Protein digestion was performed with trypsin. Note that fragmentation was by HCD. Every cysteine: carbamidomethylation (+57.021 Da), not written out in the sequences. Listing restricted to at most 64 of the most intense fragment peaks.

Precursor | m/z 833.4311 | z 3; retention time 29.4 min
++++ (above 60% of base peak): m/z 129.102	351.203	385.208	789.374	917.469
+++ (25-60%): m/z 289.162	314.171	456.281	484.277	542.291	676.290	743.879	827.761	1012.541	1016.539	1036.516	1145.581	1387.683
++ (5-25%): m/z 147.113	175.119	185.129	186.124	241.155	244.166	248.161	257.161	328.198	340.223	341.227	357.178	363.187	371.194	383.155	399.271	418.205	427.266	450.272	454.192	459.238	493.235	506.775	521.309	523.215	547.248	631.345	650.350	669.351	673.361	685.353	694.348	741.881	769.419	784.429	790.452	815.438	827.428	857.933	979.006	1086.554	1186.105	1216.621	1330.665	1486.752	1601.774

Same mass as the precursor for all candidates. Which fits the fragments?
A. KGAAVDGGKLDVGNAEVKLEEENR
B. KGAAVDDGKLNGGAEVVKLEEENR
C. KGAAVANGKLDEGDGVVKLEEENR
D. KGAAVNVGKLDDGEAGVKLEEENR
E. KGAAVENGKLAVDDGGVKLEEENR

It's A: KGAAVDGGKLDVGNAEVKLEEENR. Count of matched b and y ions: 29 for A, 17 for B, 15 for C, 16 for D and 15 for E.

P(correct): 99%
Ions assigned: y1 (175.12); y2 (289.16); y3 (418.21); y4 (547.25); y5 (676.29); y6 (789.37); y7 (917.47); y7^2+ (459.24); y8 (1016.54); y9 (1145.58); y10 (1216.62); y11 (1330.67); y12 (1387.68); y12^2+ (694.35); y13 (1486.75); y13^2+ (743.88); y14 (1601.77); y15^2+ (857.93); y18^2+ (979.01); y19^2+ (1036.52); b2 (186.12); b3 (257.16); b4 (328.20); b5 (427.27); b6 (542.29); b9 (784.43); b11 (1012.54); b11^2+ (506.78); b16^2+ (741.88); a5 (399.27); parent-H2O^3+ (827.43); parent-NH3^3+ (827.76); int. AAVD (357.18); int. LDVG (385.21); int. KLDV (456.28)